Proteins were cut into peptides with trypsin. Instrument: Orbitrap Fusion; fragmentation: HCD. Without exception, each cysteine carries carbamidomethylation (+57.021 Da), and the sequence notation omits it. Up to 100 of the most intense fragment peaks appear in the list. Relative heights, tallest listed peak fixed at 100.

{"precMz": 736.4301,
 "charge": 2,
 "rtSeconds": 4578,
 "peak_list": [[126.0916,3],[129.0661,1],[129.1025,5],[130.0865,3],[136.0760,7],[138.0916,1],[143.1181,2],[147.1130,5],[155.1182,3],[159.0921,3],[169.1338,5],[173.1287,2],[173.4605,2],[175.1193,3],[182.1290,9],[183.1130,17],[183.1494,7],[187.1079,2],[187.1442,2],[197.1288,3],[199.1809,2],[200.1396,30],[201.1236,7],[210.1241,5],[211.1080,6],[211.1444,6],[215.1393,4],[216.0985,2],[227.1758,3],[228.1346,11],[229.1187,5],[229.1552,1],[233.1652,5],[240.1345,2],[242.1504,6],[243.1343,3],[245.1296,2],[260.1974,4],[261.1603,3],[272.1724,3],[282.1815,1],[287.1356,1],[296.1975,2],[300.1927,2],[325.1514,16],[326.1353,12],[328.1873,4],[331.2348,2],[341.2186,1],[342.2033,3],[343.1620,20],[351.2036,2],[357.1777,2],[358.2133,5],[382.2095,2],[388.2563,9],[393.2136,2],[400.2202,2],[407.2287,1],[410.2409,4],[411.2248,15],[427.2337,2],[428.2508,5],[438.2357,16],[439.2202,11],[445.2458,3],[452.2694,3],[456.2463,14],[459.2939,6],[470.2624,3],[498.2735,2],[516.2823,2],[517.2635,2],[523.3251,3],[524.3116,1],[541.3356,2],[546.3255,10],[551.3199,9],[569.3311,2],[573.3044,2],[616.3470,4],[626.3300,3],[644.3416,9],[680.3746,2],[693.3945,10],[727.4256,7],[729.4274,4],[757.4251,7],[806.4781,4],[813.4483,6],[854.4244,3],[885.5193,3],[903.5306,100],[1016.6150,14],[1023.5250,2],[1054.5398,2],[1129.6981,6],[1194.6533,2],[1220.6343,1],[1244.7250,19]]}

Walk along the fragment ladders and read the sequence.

The precursor sits at m/z 736.4301 with charge 2+, so the neutral mass is 1470.846 Da.

y ladder (C-terminus first), start = water + proton (19.018):
y1 147.1130: +128.0952 = K
y2 260.1974: +113.0844 = L/I
y3 331.2348: +71.0374 = A
y4 388.2563: +57.0215 = G
y5 459.2939: +71.0376 = A
y6 546.3255: +87.0316 = S
y7 693.3945: +147.0690 = F
y8 806.4781: +113.0836 = L/I
y9 903.5306: +97.0525 = P
y10 1016.6150: +113.0844 = L/I
y11 1129.6981: +113.0831 = L/I
y12 1244.7250: +115.0269 = D
How far from the last y ion to MH+? 227.13 = a gap consistent with A + R, or L/I + N, or Q + V

b series, read from the N-terminus, beginning at a proton (1.007):
b2 228.1346: +227.1273 = a gap consistent with A + R, or L/I + N, or Q + V
b3 343.1620: +115.0274 = D
b4 456.2463: +113.0843 = L/I
b5 569.3311: +113.0848 = L/I

The steps fix <gap 227.1273>DLLPLFSAGALK, where a mass stands for residues that they leave open. Mass does not tell L from I, so L stands for either.

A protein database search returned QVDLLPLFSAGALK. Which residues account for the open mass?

227.1273: QV, 227.127 by calculation
Its calculated mass is 1470.845 Da, and the precursor gives 1470.846.

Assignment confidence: 0.99
Peak identities: y9 at 903.5306; a2 at 200.1396; b3 at 343.1620; y12 at 1244.7250; b4-H2O at 438.2357; b3-H2O at 325.1514; y10 at 1016.6150; b4 at 456.2463; b3-NH3 at 326.1353; b2 at 228.1346; b4-NH3 at 439.2202; y6 at 546.3255; y7 at 693.3945; y4 at 388.2563; b5-H2O at 551.3199; int(DL-CO) at 201.1236; int(LP-CO) at 183.1494; parent-H2O²⁺ at 727.4256; y5 at 459.2939; int(LP) at 211.1444; y11 at 1129.6981; int(GAL) at 242.1504; b2-NH3 at 211.1080; b2-H2O at 210.1241; int(LF-CO) at 233.1652; y1 at 147.1130; y1-H2O at 129.1025; int(PLF) at 358.2133; int(DL) at 229.1187; a4 at 428.2508; y2 at 260.1974; int(VDL) at 328.1873; y8 at 806.4781; int(DLL) at 342.2033; y9²⁺ at 452.2694; int(LF) at 261.1603; y9-H2O at 885.5193; int(LL) at 227.1758; int(PLFS) at 445.2458; y1-NH3 at 130.0865; b5 at 569.3311; a5 at 541.3356; int(PLFSAG) at 573.3044; int(LL-CO) at 199.1809; b12-H2O at 1194.6533; y3 at 331.2348; int(SAG) at 216.0985; int(PLFSA) at 516.2823; int(AG) at 129.0661; int(SAGA) at 287.1356